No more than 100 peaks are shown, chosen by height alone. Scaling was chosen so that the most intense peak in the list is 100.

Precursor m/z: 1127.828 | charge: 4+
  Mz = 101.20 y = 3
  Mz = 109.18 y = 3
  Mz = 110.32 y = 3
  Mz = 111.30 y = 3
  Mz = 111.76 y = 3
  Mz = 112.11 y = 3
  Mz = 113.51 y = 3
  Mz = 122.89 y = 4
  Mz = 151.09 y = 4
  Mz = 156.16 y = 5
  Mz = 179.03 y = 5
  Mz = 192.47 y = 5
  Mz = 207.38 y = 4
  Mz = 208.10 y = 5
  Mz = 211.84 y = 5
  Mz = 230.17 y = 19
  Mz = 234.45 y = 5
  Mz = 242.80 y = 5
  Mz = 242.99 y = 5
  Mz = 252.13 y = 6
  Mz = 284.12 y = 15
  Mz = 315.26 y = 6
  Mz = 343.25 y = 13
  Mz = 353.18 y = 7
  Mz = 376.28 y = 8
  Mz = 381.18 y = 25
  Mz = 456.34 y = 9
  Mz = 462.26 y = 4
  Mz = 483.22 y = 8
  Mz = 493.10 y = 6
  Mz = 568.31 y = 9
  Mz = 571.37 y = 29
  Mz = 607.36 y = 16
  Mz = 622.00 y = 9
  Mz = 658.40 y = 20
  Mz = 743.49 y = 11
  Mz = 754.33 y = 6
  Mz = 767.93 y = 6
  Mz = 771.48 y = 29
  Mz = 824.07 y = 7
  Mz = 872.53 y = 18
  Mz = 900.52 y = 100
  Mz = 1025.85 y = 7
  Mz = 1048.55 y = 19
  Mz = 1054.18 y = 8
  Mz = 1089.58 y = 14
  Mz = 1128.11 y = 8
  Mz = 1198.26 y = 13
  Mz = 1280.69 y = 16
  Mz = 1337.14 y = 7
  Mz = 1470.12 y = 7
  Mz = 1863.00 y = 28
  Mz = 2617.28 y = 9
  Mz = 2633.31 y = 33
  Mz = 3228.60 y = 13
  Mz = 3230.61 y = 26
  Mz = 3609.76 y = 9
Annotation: 376.28 -> y1; 607.36 -> y4; 1048.55 -> y9; 767.93 -> y11^2; 1863.00 -> y14; 1089.58 -> y17^2; 2633.31 -> y21; 3228.60 -> y28; 343.25 -> b1; 456.34 -> b2; 571.37 -> b3; 658.40 -> b4; 771.48 -> b5; 900.52 -> b6; 1280.69 -> b10; 353.18 -> y5-17^2; 315.26 -> a1; 743.49 -> a5; 872.53 -> a6; 252.13 -> PPG internal; 284.12 -> PGE internal; 381.18 -> EPPG internal; 483.22 -> PGPSGS internal; 230.17 -> cleaved tag
Ranked matches:
* (+229.16)-LLDSLEPPGEPGPSGSIPENDTVDGRDEK(+229.16)PAASDSSGK(+229.16) (very likely)
PTMs: a TMT 6/10/11-plex tag on the N-terminus, a TMT 6/10/11-plex tag on K29 and a TMT 6/10/11-plex tag on K38
Theoretical neutral mass: 4507.2811 Da
Explained intensity: 69%
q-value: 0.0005
Neutral mass: 4507.283 Da

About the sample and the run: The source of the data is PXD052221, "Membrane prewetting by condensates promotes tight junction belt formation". Sampled organism(s): Canis lupus familiaris. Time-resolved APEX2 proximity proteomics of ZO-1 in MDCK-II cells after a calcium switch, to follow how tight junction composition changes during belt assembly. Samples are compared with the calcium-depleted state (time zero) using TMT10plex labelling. Sample conditions: strain: MDCK-II. Proteins were proteolysed with trypsin. Measured on Orbitrap Fusion Lumos.